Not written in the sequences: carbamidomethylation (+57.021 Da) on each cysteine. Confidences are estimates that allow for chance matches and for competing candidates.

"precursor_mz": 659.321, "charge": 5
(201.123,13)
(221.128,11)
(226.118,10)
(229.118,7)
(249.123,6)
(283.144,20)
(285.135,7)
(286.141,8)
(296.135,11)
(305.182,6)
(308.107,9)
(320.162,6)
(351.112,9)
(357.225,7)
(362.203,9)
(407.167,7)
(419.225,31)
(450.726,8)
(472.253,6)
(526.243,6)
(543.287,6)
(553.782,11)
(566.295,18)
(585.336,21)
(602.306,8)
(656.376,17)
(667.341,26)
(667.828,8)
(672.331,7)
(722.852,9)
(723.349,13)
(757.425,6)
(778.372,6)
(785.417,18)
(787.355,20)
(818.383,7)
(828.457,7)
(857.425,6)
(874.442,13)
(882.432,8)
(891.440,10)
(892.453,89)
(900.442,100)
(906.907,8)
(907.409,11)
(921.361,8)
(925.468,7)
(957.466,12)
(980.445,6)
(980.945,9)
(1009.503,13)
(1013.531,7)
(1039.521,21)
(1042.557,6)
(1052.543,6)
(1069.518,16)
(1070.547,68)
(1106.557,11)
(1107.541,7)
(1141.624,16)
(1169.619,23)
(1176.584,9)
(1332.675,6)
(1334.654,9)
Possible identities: {"ISRVEAEDLGVYYCFQASHFPRTFGGGTK": "99%"}
Elemental formula: C148H218N40O44S
Calculated mass: 3291.5771 Da
Matched intensity: 54%
Observed mass: 3291.569 Da
Fragment matches:
(201.123,13) [b2]
(221.128,11) [internal TF-CO]
(226.118,10) [?]
(229.118,7) [internal VE]
(249.123,6) [internal TF]
(283.144,20) [?]
(285.135,7) [internal HF]
(286.141,8) [internal DLG]
(296.135,11) [internal ASH]
(305.182,6) [y3]
(308.107,9) [internal CF]
(320.162,6) [internal GVY]
(351.112,9) [?]
(357.225,7) [b3]
(362.203,9) [y4]
(407.167,7) [?]
(419.225,31) [y5]
(450.726,8) [b8++]
(472.253,6) [internal SRVE]
(526.243,6) [?]
(543.287,6) [?]
(553.782,11) [?]
(566.295,18) [y6]
(585.336,21) [b5]
(602.306,8) [?]
(656.376,17) [b6]
(667.341,26) [y7]
(667.828,8) [?]
(672.331,7) [?]
(722.852,9) [?]
(723.349,13) [?]
(757.425,6) [a7]
(778.372,6) [?]
(785.417,18) [b7]
(787.355,20) [?]
(818.383,7) [?]
(828.457,7) [?]
(857.425,6) [?]
(874.442,13) [?]
(882.432,8) [b8-H2O]
(891.440,10) [?]
(892.453,89) [?]
(900.442,100) [b8]
(906.907,8) [?]
(907.409,11) [?]
(921.361,8) [?]
(925.468,7) [?]
(957.466,12) [?]
(980.445,6) [?]
(980.945,9) [?]
(1009.503,13) [?]
(1013.531,7) [b9]
(1039.521,21) [?]
(1042.557,6) [a10]
(1052.543,6) [b10-H2O]
(1069.518,16) [?]
(1070.547,68) [b10]
(1106.557,11) [?]
(1107.541,7) [?]
(1141.624,16) [a11]
(1169.619,23) [b11]
(1176.584,9) [?]
(1332.675,6) [b12]
(1334.654,9) [?]

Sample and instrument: Protease for the digest: trypsin. Setup: Q Exactive, HCD.